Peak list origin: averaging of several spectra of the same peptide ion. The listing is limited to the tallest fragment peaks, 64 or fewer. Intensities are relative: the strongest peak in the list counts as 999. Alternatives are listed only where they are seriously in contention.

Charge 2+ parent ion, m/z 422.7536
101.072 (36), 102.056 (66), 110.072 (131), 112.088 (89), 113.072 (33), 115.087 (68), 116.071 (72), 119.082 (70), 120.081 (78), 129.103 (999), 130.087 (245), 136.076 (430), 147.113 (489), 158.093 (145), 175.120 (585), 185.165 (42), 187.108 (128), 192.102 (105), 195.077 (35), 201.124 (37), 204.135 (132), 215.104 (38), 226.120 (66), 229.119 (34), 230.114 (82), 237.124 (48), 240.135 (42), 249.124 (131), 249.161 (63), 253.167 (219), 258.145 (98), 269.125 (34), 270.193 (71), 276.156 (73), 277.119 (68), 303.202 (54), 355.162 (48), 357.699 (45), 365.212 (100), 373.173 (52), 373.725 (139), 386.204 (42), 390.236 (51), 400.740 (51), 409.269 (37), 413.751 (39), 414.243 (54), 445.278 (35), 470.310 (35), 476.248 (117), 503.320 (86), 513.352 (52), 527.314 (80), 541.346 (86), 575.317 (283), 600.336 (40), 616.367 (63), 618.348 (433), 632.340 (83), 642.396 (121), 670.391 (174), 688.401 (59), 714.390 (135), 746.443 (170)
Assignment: IRVTAER (moderate, 80%); else LRVTAER (very low, 15%)
Leucine and isoleucine cannot be told apart here.
Marked peaks under the best match: 102.06 is immonium E | 112.09 is immonium R-NH3 | 158.09 is y1-NH3 | 175.12 is y1 | 230.11 is y4-NH3(2+) | 253.17 is b2-NH3 | 270.19 is b2 | 357.70 is y6-NH3(2+) | 413.75 is precursor-H2O(2+) | 414.24 is precursor-NH3(2+) | 470.31 is b4 | 476.25 is y4 | 513.35 is a5 | 541.35 is b5 | 575.32 is y5 | 642.40 is a6 | 670.39 is b6 | 714.39 is y6-NH3

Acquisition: The sample was prepared from Escherichia coli. Fragmentation was done with HCD.